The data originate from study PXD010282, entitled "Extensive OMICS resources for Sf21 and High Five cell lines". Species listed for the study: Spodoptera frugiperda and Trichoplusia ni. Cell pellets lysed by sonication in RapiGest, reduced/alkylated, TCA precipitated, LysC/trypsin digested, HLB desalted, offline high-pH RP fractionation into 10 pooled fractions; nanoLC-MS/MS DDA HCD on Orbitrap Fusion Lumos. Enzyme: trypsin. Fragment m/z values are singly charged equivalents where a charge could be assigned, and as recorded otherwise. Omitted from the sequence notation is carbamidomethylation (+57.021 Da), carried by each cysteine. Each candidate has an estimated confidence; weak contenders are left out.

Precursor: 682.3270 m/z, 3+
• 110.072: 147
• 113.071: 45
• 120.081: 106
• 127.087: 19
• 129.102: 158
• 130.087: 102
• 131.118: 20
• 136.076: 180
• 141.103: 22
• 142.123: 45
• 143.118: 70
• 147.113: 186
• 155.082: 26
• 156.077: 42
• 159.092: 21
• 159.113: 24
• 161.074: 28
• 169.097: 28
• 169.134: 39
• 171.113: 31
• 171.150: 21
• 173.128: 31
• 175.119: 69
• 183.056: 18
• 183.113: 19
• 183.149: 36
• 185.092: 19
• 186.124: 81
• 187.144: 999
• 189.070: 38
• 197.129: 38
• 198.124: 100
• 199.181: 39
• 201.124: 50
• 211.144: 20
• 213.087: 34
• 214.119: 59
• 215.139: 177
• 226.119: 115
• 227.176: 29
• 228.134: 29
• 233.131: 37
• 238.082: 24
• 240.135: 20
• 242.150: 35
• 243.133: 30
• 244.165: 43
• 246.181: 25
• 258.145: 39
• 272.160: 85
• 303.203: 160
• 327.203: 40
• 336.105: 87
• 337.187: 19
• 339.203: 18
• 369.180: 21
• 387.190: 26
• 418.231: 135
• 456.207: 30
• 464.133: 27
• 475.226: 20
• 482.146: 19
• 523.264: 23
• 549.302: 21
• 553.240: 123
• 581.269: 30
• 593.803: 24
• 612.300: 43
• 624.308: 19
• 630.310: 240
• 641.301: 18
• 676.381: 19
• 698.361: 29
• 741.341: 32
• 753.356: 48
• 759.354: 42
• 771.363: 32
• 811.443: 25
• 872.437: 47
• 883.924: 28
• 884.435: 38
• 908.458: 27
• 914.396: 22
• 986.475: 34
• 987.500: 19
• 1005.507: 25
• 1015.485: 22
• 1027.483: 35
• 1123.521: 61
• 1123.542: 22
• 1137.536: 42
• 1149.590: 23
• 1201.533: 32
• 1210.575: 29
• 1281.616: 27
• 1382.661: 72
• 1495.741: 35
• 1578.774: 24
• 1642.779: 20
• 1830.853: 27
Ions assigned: 147.11 y1 | 246.18 y2 | 303.20 y3 | 418.23 y4 | 630.31 y6 | 759.35 y7 | 872.44 y8 | 986.48 y9 | 1123.54 y10 | 1210.58 y11 | 1281.62 y12 | 641.30 y12²⁺ | 1382.66 y13 | 1495.74 y14 | 1642.78 y15 | 1830.85 y17 | 215.14 b2 | 272.16 b3 | 129.10 y1-H2O | 130.09 y1-NH3 | 612.30 y6-H2O | 741.34 y7-H2O | 1578.77 y15-CH4SO | 197.13 b2-H2O | 187.14 a2 | 244.17 a3 | 143.12 internal IG-CO | 161.07 internal GM-CO | 171.11 internal IG | 185.09 internal PD-CO | 189.07 internal GM | 213.09 internal PD | 228.13 internal NL | 243.13 internal LE | 336.11 internal GMM(+15.99) | 110.07 imm H
Potential peptides:
#1 TIGMM(+15.99)ITASHNLEPDN(+0.98)GVK, 80%
#2 TIGM(+15.99)MITASHNLEPDN(+0.98)GVK, 15%
These differ only in where the modification sits.